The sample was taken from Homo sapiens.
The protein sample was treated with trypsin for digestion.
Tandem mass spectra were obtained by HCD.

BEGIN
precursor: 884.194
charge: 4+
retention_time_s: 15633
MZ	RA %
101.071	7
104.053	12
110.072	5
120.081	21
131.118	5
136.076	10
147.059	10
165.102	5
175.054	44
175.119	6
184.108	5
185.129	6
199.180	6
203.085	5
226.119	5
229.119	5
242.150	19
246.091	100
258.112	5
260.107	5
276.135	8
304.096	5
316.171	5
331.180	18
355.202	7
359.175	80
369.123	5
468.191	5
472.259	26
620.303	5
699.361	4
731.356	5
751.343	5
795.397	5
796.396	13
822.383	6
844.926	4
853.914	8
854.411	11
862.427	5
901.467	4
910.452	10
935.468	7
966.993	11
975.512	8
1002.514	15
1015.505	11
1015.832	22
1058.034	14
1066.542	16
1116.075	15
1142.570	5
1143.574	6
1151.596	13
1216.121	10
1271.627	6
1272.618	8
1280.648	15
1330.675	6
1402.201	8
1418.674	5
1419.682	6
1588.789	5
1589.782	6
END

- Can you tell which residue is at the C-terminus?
  Arginine (R)

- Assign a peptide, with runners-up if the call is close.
  [+43.0058]-MALIQMGSVEEAVQALIDLHNHDLGENHHLR (very strong)

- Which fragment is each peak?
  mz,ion
246.091,b2
359.175,b3
175.054,b1
472.259,b4
242.150,int(IQ)
331.180,a3
1066.542,y18²⁺
1002.514,y17²⁺
1116.075,y19²⁺
1280.648,y22²⁺
1058.034,y18-NH3²⁺
796.396,y13²⁺
1151.596,y20²⁺
104.053,immonium M
966.993,y16²⁺
854.411,y14²⁺ iso1
1216.121,y21²⁺
910.452,y15²⁺
147.059,a1
853.914,y14²⁺
1402.201,y25²⁺
975.512,y8
101.071,immonium Q
175.119,y1
185.129,int(AL)
110.072,immonium H
260.107,int(QM)
731.356,b6
862.427,y7
229.119,int(VE)

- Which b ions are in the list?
  b1, b2, b3, b4 and b6.

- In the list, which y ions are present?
  y1, y7, y8, y13, y14, y15, y16, y17, y18, y19, y20, y21, y22 and y25.